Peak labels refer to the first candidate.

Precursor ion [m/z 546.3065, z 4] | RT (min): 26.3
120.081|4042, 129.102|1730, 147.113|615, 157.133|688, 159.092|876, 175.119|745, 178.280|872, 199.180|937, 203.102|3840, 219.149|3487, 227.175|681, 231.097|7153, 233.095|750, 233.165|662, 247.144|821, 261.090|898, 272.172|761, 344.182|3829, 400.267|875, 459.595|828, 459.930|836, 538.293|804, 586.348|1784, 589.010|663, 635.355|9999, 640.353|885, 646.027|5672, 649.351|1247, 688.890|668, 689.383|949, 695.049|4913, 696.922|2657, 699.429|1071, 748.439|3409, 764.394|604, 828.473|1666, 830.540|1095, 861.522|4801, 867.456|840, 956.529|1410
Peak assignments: 175.119 y1; 272.172 y2; 400.267 y3; 586.348 y4; 699.429 y5; 828.473 y6; 956.529 y7; 696.922 y11++; 646.027 y16+++; 695.049 y17+++; 247.144 b2; 219.149 a2; 120.081 Imm-F; 159.092 Imm-W
Best match: VFGDNEKPLLIQELWKPR, 0.99
PTMs: none | Molecular formula: C102H160N26O27 | Calculated mass: 2181.1946 Da | Precursor mass error: +1.0 ppm | Bond coverage: 10 of 17 | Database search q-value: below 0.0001 | Species: Mus musculus | Observed mass: 2181.197 Da | Order not shown by the fragments: G3-K7, P8-I11

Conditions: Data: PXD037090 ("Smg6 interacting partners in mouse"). The sample was sourced from Mus musculus. Experimental condition: material: chromatoid body from testis; genotype: control (Smg6 floxed, Ngn3-Cre negative); extract: DDX4 immunoprecipitation (chromatoid body isolation). Digestion of the proteins employed trypsin. Precursors were fragmented using HCD; instrument: LTQ Orbitrap Elite.